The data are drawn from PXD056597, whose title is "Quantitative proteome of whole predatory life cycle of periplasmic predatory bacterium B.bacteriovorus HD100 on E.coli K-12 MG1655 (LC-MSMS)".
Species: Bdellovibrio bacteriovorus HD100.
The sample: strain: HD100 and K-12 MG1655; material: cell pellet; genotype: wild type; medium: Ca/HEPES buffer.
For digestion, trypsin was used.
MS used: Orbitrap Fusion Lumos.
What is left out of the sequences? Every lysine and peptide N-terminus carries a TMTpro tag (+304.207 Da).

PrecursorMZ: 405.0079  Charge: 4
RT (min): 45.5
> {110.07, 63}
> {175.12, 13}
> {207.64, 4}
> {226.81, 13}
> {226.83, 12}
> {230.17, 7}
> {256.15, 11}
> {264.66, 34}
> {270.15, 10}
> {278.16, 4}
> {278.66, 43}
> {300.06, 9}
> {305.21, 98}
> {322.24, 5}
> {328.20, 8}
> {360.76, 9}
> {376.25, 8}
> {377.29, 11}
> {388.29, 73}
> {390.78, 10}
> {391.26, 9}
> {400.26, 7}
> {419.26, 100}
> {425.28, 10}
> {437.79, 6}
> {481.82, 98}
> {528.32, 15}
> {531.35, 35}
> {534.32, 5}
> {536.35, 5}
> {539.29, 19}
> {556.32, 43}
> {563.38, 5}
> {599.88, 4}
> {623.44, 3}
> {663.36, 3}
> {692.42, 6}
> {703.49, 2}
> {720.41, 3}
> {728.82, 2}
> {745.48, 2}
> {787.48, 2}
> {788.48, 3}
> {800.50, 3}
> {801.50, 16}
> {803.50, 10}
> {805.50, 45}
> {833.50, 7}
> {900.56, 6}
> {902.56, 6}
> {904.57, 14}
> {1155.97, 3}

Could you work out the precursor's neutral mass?
The neutral mass is 1616.002 Da, from (m/z − 1.00728) × 4.

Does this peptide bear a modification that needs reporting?
No.

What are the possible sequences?
NHVLELKR (99%)

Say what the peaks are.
[(110.07, "immonium H"), (175.12, "y1"), (270.15, "b2-NH3++"), (278.66, "b2++"), (305.21, "whole tag"), (328.20, "b3++"), (360.76, "y3++"), (391.26, "a1"), (400.26, "y7+++"), (419.26, "b1"), (425.28, "y4++"), (481.82, "y5++"), (528.32, "a2"), (531.35, "y6++"), (539.29, "b2-NH3"), (556.32, "b2"), (599.88, "y7++")]

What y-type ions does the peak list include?
y1, y3, y4, y5, y6 and y7.

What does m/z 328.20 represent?
At m/z 328.20: b3++, corresponding to the first 3 residues (NHV), charge 2+.

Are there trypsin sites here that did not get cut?
Yes; the enzyme missed 1, after K7.

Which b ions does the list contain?
b1, b2 and b3.